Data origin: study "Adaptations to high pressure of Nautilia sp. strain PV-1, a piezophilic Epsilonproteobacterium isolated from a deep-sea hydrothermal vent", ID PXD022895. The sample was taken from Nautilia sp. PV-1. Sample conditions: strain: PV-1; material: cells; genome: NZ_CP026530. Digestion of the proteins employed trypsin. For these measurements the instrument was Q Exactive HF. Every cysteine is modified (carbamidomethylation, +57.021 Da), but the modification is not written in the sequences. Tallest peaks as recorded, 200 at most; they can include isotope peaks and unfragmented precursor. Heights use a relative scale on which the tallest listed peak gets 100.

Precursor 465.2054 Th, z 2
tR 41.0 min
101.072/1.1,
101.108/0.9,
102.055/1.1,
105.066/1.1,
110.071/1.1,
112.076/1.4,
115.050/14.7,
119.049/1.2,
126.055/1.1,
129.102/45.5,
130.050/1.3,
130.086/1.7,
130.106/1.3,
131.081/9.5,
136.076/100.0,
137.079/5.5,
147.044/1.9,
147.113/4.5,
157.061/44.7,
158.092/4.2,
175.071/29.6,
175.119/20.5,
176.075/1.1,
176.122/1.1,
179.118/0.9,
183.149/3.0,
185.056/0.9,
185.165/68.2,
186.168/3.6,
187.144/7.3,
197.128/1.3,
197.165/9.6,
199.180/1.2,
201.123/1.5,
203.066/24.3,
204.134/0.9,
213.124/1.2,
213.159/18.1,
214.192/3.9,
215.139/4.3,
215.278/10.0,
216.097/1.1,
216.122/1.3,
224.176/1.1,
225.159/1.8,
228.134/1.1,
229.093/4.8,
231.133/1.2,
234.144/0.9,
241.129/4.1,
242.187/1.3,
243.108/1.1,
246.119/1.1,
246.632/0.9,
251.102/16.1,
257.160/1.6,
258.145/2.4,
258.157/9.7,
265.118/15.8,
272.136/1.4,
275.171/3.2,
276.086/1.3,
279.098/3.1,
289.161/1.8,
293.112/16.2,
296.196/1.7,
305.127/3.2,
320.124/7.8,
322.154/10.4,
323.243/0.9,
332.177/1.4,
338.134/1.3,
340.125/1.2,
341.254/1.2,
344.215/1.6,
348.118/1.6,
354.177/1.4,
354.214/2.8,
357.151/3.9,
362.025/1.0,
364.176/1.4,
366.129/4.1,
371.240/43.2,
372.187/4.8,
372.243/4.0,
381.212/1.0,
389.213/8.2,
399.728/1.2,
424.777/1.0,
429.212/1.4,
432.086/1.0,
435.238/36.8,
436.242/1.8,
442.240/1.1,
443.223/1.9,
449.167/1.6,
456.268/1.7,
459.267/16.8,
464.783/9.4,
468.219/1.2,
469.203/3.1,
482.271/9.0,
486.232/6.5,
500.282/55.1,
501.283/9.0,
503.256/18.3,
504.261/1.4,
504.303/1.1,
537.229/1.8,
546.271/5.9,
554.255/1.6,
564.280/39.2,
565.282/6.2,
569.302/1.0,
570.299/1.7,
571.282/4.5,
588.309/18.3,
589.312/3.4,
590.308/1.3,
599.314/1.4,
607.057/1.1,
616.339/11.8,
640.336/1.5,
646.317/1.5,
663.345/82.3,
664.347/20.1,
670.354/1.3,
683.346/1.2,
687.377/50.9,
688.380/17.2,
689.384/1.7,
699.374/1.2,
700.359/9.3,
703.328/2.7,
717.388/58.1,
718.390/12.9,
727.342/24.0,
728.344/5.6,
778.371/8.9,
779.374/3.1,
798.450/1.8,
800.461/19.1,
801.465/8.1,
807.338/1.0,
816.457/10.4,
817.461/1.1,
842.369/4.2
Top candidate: SDYEIM(+15.99)R (99%)
Precursor error: +0.2 ppm | Cleavages seen: 6 of 6 | Precursor neutral mass: 928.396 Da
Fragment matches:
102.055,E immonium
136.076,Y immonium
137.079,Y immonium 13C
158.092,y1-NH3
175.071,a2
175.119,y1
176.075,a2 13C
176.122,y1 13C
185.056,b2-H2O
203.066,b2
258.157,y2-CH4SO
305.127,y2-NH3
322.154,y2
332.177,y5-CH4SO²⁺
338.134,a3
348.118,b3-H2O
364.176,y5²⁺
366.129,b3
371.240,y3-CH4SO
372.243,y3-CH4SO 13C
435.238,y3
436.242,y3 13C
500.282,y4-CH4SO
501.283,y4-CH4SO 13C
546.271,y4-H2O
564.280,y4
565.282,y4 13C
663.345,y5-CH4SO
664.347,y5-CH4SO 13C
727.342,y5
728.344,y5 13C
778.371,y6-CH4SO
779.374,y6-CH4SO 13C
842.369,y6
Looks chimeric with: IVTLNNQK/2 at m/z 465.27, with y1 147.113, b2 213.159, y2 275.171, y3 389.213, y4 503.256, y5 616.339, y6 717.388, y7 816.457